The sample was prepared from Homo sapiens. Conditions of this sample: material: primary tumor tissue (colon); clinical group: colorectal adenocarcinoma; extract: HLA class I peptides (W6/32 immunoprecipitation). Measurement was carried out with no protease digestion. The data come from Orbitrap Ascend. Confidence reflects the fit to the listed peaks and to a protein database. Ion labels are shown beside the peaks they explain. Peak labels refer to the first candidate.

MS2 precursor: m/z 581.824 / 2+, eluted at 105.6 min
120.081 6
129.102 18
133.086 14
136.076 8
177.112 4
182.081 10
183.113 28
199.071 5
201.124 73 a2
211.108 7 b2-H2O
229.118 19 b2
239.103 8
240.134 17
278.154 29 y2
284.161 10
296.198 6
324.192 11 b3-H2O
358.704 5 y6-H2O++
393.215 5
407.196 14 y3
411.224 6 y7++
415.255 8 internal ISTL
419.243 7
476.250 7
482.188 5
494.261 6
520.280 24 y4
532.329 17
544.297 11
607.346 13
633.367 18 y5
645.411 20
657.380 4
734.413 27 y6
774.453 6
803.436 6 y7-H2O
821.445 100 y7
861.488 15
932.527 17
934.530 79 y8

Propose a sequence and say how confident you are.
- EVISTLLEKM - 99%

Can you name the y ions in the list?
y2, y3, y4, y5, y6, y7 and y8.